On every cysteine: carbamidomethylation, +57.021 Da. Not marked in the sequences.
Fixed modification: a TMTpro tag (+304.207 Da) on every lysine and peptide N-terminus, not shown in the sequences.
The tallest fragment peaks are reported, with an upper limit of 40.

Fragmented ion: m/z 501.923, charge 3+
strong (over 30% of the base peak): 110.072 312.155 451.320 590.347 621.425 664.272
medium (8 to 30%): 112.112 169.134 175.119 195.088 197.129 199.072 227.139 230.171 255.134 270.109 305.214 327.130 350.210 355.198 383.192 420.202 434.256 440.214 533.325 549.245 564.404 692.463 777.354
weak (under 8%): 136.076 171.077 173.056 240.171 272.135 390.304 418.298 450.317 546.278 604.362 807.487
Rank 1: IDGHIDEMNR - very strong, 99%
Formula: C56[13C]7H103N17[15N]2O21S; Theoretical neutral mass: 1502.7472 Da; Backbone bonds with an ion: 8 of 9; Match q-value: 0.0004; Measured neutral mass: 1502.747 Da; Residues whose order the peaks leave open: M8-N9
Labelled peaks:
110.072 → imm(H)
175.119 → y1
272.135 → y2-NH3
305.214 → whole tag
355.198 → b4-H2O^2+
390.304 → a1
418.298 → b1
420.202 → y3
533.325 → b2
549.245 → y4
590.347 → b3
664.272 → y5
777.354 → y6

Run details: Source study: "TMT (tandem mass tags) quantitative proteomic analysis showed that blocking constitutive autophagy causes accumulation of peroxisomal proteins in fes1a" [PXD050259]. The sample material stems from Arabidopsis thaliana. Experimental condition: material: seedlings; medium: MS solid medium. The protease used was trypsin. Fragmentation by HCD; spectra measured on Q Exactive HF.